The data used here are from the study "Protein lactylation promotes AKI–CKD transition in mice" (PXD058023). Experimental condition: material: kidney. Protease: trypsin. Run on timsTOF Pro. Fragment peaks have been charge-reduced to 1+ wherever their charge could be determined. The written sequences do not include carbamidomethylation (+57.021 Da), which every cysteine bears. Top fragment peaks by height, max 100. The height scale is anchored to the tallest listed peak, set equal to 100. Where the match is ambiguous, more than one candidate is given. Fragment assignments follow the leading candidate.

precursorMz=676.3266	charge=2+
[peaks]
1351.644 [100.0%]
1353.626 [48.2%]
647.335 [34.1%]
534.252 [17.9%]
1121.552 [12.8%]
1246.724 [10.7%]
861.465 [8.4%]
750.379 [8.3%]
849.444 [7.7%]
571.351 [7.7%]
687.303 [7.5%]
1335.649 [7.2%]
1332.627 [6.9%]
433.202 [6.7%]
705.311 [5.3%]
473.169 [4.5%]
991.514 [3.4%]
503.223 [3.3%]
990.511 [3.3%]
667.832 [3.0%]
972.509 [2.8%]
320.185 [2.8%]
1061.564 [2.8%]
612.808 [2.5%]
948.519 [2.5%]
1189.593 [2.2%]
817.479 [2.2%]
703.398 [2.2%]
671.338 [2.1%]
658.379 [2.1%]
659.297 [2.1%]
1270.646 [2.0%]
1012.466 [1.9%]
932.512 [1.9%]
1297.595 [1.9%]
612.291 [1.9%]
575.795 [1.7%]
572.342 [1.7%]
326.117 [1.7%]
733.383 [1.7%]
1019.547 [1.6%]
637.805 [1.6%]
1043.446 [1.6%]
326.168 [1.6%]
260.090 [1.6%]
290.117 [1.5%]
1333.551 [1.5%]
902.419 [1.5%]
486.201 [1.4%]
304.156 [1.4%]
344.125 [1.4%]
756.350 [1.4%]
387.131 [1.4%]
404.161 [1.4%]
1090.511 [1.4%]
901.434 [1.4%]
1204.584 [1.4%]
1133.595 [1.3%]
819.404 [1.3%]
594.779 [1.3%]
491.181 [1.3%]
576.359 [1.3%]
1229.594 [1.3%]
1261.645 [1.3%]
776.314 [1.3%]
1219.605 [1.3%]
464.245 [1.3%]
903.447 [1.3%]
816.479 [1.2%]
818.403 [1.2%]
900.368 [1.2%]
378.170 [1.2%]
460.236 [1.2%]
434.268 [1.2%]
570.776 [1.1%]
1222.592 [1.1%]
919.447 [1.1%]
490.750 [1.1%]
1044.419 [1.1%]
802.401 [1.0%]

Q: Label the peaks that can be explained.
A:
y2	304.156
b3-18	344.125
y3	433.202
b4-18	473.169
b4	491.181
y4	534.252
y5	647.335
b5-18	687.303
b5	705.311
b6	818.403
y6	861.465
b7-18	901.434
b7-17	902.419
b7	919.447
y7-18	972.509
y7	990.511
y7+i	991.514
y8	1121.552
y9-18	1204.584
y9	1222.592
prec	1351.644

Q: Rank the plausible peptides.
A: ETMEK(hib)LTEER
Confidence: 0.90

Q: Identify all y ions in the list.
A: y2, y3, y4, y5, y6, y7, y8 and y9.

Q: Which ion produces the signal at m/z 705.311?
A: Assignment for m/z 705.311: b5, i.e. the first 5 residues (ETMEK), charge 1+.

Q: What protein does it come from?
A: Unconventional myosin-XVIIIa (Myo18a, Q9JMH9), residues 1846 to 1855.

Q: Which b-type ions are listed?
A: b4, b5, b6 and b7.